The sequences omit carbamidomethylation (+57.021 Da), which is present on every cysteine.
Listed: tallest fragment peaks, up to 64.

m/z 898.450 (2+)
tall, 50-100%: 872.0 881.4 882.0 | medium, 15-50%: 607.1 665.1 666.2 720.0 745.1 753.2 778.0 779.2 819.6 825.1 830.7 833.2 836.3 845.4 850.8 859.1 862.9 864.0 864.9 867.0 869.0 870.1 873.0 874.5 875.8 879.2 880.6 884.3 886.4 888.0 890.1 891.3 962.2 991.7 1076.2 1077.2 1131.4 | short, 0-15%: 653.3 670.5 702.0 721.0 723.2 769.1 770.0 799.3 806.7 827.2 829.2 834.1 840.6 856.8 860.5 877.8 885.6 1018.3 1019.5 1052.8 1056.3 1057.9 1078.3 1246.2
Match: FSDEQINAILDEVFR
Probability correct: 0.98
Other contenders: -
Modified residues: none | Formula: C80H122N20O27 | Calculated monoisotopic mass: 1794.8788 Da | Intensity explained: 20% | Bond coverage: 7 of 14 | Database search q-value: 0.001 | Neutral mass: 1794.885 Da
What each peak is:
665.1: y5
778.0: y6
891.3: y7
962.2: y8
1076.2: y9
607.1: b5
720.0: b6
1018.3: b9
1131.4: b10
1246.2: b11
702.0: b6-H2O
779.2: y6 13C
1077.2: y9 13C

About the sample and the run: Digestion was done with trypsin. The method of fragmentation was CID. MS2 resolution: low (0.5 m/z tolerance).